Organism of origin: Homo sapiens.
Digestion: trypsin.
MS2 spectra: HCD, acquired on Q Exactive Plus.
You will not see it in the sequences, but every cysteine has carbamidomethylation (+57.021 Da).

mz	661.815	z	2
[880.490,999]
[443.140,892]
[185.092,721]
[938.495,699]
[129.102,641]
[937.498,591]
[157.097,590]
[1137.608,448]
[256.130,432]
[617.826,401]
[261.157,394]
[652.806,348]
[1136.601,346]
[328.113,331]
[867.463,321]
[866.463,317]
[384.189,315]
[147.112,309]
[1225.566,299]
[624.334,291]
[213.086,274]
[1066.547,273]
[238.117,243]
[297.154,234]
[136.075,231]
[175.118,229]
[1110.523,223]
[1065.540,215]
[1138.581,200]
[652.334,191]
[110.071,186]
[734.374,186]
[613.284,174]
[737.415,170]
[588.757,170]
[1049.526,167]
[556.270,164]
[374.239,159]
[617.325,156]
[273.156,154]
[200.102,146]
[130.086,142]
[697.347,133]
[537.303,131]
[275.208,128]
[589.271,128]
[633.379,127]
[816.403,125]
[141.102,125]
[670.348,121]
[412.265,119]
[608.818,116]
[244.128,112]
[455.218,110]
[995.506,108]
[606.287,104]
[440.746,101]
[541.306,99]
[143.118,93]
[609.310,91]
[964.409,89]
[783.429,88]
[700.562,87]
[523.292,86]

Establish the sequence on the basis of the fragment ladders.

The 2+ precursor at m/z 661.815 corresponds to a neutral mass of 1321.615 Da.

The y-ion series, read from the C-terminus, with a start of 19.018 (water plus a proton):
y1 147.112: +128.094 = K
y2 275.208: +128.096 = K
y3 412.265: +137.057 = H
y4 541.306: +129.041 = E
y5 670.348: +129.042 = E
y6 783.429: +113.081 = L/I
y7 880.490: +97.061 = P
y8 995.506: +115.016 = D
y9 1110.523: +115.017 = D
y10 1225.566: +115.043 = D
Last y ion to MH+: 97.06 = P

b ladder (N-terminus first), start = proton (1.007):
b2 213.086: +212.079 = a gap, perhaps D + P
b3 328.113: +115.027 = D
b4 443.140: +115.027 = D

The peptide matched here is PDDDPIEEHKK; its mass is calculated as 1321.615 Da. The masses do not tell L from I, so that choice is not read from the ladders.

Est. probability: 0.99
Assigned peaks: 110.071 is Imm-H, 129.102 is y1-18, 130.086 is y1-17, 147.112 is y1, 185.092 is a2, 213.086 is b2, 275.208 is y2, 328.113 is b3, 412.265 is y3, 440.746 is y7(2+), 443.140 is b4, 523.292 is y4-18, 541.306 is y4, 588.757 is b10(2+), 606.287 is int(PIEEH), 613.284 is y10(2+), 652.334 is y5-18, 652.806 is parent-18(2+), 670.348 is y5, 783.429 is y6, 880.490 is y7, 995.506 is y8, 1110.523 is y9, 1225.566 is y10